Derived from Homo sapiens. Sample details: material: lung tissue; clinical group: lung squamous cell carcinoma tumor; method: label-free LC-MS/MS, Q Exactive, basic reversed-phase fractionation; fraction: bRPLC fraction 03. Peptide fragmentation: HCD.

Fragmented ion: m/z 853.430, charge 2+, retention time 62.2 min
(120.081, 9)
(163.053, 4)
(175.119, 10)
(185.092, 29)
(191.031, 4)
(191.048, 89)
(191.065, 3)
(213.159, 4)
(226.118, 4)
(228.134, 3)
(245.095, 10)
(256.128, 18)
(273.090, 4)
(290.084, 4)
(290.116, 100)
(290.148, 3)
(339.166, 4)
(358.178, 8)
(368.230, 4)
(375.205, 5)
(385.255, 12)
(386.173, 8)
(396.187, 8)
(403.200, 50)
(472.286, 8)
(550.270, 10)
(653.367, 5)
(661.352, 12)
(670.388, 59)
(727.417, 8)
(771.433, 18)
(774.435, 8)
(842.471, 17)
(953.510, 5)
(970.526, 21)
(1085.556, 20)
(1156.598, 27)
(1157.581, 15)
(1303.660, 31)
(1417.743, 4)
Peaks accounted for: 175.119 y1 | 385.255 y3 | 472.286 y4 | 670.388 y6 | 771.433 y7 | 842.471 y8 | 970.526 y9 | 1085.556 y10 | 1156.598 y11 | 1303.660 y12 | 191.048 b1 | 290.116 b2 | 403.200 b3 | 550.270 b4 | 368.230 y3-17 | 653.367 y6-17 | 953.510 y9-17 | 226.118 b2-64 | 163.053 a1 | 375.205 a3 | 185.092 int(SP) | 213.159 int(VL) | 120.081 F immonium
First choice: [Carbamyl]-M[Oxidation]VLFADQATPTSPIR
Est. probability: 0.99
Mods: carbamylation on the N-terminus and oxidation on M1
Calculated mass: 1704.8505 Da
Protein match: Filamin-A (FLNA, P21333)
Position in protein: 849-863
Organism: Homo sapiens